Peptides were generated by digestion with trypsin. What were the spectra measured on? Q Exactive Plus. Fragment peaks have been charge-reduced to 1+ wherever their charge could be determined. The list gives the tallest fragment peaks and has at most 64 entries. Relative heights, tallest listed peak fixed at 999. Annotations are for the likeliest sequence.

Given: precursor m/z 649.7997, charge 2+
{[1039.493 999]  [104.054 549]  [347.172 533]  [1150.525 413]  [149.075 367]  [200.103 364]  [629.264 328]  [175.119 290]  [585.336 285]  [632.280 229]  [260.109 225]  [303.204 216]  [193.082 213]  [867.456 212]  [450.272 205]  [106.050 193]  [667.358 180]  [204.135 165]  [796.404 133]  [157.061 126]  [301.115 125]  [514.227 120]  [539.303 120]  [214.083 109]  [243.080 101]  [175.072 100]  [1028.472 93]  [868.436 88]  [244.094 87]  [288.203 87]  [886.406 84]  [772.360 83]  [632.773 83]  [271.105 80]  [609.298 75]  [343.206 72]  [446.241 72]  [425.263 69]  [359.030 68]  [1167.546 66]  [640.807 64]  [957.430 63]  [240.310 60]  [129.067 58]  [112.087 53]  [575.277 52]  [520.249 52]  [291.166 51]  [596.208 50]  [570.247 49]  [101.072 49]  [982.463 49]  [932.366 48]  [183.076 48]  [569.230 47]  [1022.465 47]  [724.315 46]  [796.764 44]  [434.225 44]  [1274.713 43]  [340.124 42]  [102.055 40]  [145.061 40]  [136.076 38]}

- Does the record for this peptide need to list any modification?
  No modifications to list.

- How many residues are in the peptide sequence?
  11 amino acid residues.

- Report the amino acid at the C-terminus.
  Arginine, written R.

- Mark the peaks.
  101.072: imm Q; 102.055: imm E; 104.054: imm M; 112.087: imm R-NH3; 175.119: y1; 243.080: b2-NH3; 244.094: internal GDA; 260.109: b2; 288.203: y2; 301.115: internal QGD; 425.263: y3; 434.225: y7++; 520.249: y9++; 539.303: y4; 575.277: y10-H2O++; 667.358: y5; 796.404: y6; 867.456: y7; 982.463: y8; 1022.465: y9-NH3; 1039.493: y9; 1150.525: y10-NH3; 1167.546: y10

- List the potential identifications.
  MQGDAEQNHLR
Confidence in the match: very strong, 99%

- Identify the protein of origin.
  Anaerobic glycerol-3-phosphate dehydrogenase subunit B (glpB, A0A7H8UI39), residues 88 to 98.

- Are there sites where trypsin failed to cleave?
  No missed sites.

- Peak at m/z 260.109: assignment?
  The identity of the m/z 260.109 peak is b2: the first 2 residues (MQ), charge 1+.